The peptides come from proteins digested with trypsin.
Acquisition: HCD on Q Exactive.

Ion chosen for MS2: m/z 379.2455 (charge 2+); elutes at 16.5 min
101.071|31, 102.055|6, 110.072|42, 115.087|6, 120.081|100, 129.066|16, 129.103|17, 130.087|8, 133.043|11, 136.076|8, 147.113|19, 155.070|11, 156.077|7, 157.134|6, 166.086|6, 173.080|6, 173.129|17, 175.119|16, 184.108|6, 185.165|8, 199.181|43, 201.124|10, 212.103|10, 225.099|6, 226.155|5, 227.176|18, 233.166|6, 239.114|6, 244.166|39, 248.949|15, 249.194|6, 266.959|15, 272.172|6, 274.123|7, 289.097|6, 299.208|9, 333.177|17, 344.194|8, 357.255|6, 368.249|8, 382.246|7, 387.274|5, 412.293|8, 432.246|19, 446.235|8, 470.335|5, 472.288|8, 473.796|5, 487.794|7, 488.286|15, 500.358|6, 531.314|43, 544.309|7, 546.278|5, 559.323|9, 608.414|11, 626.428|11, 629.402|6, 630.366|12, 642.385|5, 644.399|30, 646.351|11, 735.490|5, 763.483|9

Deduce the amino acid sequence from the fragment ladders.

Precursor m/z 379.2455 at 2+ works out to 756.476 Da neutral mass.

We read the y series from the C-terminus, starting from water plus a proton (19.018):
y1 147.113: +128.095 = K
y? 333.177: +186.064 = possibly W, or A + D, or E + G (order not shown)
y? 432.246: +99.069 = V
y? 531.314: +99.068 = V
y? 644.399: +113.085 = L/I
From the final y ion to the full peptide (MH+): 113.08 = L/I

Result: LLVV{186.064}K, incomplete where a mass is shown. Mass does not tell L from I, so L stands for either.

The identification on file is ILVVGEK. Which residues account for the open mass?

186.064: GE, 186.064 by calculation
Calculated mass 756.475 Da; observed 756.476 Da.

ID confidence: 99%
Assignments: 199.181 [a(2)]; 531.314 [y(5)]; 644.399 [y(6)]; 147.113 [y(1)]; 432.246 [y(4)]; 227.176 [b(2)]; 333.177 [y(3)]; 129.103 [y(1)-H2O]; 130.087 [y(1)-NH3]; 102.055 [imm. E]